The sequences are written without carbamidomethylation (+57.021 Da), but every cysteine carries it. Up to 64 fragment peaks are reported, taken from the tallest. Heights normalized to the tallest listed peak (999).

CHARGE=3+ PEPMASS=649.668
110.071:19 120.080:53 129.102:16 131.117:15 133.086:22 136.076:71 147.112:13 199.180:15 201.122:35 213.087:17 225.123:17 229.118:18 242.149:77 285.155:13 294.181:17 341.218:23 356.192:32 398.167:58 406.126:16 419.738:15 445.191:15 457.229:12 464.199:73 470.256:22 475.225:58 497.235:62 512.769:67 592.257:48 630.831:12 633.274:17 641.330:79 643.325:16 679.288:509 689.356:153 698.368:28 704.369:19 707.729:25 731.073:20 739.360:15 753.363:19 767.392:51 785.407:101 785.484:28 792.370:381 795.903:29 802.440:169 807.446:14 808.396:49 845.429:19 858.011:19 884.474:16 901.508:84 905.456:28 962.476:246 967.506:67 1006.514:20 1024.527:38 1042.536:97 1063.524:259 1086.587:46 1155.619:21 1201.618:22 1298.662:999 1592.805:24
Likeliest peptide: LQVELDSVTGLLSQSDS[+27.9949]K - 45%; or LQVELDSVTGLLSQS[+27.9949]DSK - 45%
Positional isomers that this scan does not fully resolve.
Organism: Mus musculus
Peak assignments (first sequence):
m/z 129.102: y1-H2O
m/z 147.112: y1
m/z 201.122: internal VT
m/z 225.123: b2-NH3
m/z 229.118: internal VE
m/z 242.149: b2
m/z 341.218: b3
m/z 445.191: internal ELDS
m/z 457.229: internal VELD
m/z 464.199: y4
m/z 470.256: b4
m/z 592.257: y5
m/z 679.288: y6
m/z 698.368: b6
m/z 739.360: y14 2+
m/z 767.392: b7-H2O
m/z 785.407: b7
m/z 792.370: y7
m/z 884.474: b8
m/z 905.456: y8
m/z 962.476: y9
m/z 967.506: b9-H2O
m/z 1024.527: b10-H2O
m/z 1042.536: b10
m/z 1063.524: y10
m/z 1155.619: b11

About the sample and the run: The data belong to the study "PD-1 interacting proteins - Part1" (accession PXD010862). This one is from Mus musculus. Sample conditions: material: CD4+ effector T cells; extract: Strep-Tactin affinity purification of PD-1 complexes. Peptides were generated by digestion with trypsin. Instrument of acquisition: Orbitrap Fusion Lumos. These are deconvoluted peaks, so an ion of higher charge, the precursor included, can appear at its 1+ m/z.